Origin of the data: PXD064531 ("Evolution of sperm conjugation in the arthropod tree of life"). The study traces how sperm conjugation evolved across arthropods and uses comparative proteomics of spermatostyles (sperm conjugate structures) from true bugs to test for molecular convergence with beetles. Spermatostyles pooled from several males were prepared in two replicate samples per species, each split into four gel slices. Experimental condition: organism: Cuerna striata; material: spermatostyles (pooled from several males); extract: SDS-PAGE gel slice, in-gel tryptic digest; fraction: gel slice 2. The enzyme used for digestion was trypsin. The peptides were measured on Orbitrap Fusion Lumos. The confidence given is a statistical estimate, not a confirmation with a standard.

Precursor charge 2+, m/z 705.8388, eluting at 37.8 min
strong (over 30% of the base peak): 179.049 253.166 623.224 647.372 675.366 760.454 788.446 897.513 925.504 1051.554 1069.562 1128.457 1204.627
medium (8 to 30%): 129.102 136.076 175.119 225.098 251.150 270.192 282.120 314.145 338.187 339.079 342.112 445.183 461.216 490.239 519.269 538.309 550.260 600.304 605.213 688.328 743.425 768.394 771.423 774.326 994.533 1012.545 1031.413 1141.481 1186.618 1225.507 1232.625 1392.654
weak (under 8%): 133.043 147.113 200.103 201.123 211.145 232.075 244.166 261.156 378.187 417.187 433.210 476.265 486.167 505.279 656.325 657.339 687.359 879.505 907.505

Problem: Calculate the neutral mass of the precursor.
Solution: From (m/z − 1.00728) × 2 we get 1409.663 Da.

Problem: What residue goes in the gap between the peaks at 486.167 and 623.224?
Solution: Here the gap is 137.057, a match for histidine (H) with its residue mass of 137.059.

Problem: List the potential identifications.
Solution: LRPGNHLHSGYC(+57.02)
Reliability: very strong, 99%

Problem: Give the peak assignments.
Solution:
| m/z | ion |
|---|---|
| 179.049 | y1 +C(+57.02) |
| 342.112 | y2 +Y |
| 486.167 | y4 +SG |
| 623.224 | y5 +H |
| 1141.481 | y10 |
| 270.192 | b2 +LR |
| 538.309 | b5 +PGN |
| 675.366 | b6 +H |
| 338.187 | b6++ |
| 788.446 | b7 +L |
| 925.504 | b8 +H |
| 1012.545 | b9 +S |
| 1069.562 | b10 +G |
| 1232.625 | b11 +Y |
| 605.213 | y5-H2O |
| 253.166 | b2-NH3 |
| 771.423 | b7-NH3 |
| 907.505 | b8-H2O |
| 994.533 | b9-H2O |
| 1051.554 | b10-H2O |
| 647.372 | a6 |
| 760.454 | a7 |
| 897.513 | a8 |
| 1204.627 | a11 |
| 225.098 | int HS |
| 251.150 | int HL |
| 282.120 | int HSG |
| 445.183 | int HSGY |
| 519.269 | int PGNHL |
| 656.325 | int PGNHLH |
| 133.043 | imm. C(cam) |
| 136.076 | imm. Y |

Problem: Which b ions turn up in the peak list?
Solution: b2, b5, b6, b7, b8, b9, b10 and b11.